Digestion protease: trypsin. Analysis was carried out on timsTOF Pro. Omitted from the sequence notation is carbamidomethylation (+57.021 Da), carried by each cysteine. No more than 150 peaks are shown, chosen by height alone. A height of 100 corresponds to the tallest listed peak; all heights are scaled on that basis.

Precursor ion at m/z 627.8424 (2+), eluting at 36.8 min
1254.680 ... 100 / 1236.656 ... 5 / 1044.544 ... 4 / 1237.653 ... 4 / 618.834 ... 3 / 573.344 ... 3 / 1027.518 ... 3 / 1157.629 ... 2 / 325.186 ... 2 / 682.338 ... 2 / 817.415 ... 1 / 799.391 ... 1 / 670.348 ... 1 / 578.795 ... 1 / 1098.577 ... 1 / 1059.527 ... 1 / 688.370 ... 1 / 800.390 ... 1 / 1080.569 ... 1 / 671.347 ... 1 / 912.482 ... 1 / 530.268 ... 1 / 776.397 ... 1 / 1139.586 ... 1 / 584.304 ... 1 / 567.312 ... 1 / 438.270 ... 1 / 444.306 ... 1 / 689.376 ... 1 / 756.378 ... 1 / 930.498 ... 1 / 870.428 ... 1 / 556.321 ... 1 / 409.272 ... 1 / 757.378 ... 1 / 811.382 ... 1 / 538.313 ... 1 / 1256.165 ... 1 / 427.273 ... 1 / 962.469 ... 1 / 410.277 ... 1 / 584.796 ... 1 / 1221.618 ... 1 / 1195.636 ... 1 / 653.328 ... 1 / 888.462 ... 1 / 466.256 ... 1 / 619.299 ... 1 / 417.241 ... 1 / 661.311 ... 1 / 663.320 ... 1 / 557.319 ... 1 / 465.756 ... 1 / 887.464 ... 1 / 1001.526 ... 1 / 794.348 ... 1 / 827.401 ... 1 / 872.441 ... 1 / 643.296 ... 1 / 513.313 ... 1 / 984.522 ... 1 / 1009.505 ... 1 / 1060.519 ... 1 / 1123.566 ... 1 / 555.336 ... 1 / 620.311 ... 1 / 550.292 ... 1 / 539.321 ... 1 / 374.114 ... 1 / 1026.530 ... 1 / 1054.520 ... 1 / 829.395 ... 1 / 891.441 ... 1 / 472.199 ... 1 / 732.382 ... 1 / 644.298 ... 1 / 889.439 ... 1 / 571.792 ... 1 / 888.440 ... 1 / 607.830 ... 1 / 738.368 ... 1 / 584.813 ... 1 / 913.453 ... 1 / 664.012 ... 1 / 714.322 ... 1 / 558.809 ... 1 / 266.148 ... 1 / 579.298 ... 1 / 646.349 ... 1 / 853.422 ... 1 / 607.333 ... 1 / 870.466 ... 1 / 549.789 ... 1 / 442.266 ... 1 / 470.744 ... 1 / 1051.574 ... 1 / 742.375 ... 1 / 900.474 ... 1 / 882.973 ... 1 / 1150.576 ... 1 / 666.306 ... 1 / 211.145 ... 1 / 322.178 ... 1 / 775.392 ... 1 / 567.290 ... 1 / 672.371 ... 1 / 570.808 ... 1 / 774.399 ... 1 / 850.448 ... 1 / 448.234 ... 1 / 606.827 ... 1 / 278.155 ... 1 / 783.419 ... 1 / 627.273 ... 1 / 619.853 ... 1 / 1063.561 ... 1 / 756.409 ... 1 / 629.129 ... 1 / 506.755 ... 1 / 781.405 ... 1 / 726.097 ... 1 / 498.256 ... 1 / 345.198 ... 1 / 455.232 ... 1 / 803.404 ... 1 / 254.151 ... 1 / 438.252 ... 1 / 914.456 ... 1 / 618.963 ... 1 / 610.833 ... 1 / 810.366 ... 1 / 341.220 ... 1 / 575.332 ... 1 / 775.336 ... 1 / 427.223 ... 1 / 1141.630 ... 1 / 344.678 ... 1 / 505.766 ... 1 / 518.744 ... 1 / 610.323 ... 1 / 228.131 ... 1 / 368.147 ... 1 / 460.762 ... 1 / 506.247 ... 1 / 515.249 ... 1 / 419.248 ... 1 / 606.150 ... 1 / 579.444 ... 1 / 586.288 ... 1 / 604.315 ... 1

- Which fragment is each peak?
  y(3) +LRR: 444.306
y(4) +E: 573.344
y(5) +D: 688.370
y(6) +E: 817.415
y(7) +I: 930.498
y(7)++: 465.756
y(8) +N: 1044.544
y(9) +I: 1157.629
b(2) +PI: 211.145
b(3) +N: 325.186
b(4) +I: 438.270
b(5) +E: 567.312
b(6) +D: 682.338
b(7) +E: 811.382
b(9) +LR: 1080.569
y(3)-NH3: 427.273
y(4)-H2O: 555.336
y(4)-NH3: 556.321
y(7)-H2O: 912.482
y(8)-H2O: 1026.530
y(8)-NH3: 1027.518
y(9)-NH3++: 570.808
b(7)-NH3: 794.348
a(4): 410.277
a(5): 539.321
precursor-H2O++: 618.834
precursor: 1254.680
y(7)++ M+1: 466.256
y(4)-NH3 M+1: 557.319
y(5) M+1: 689.376

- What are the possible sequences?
  PINIEDELRR (confidence 99%)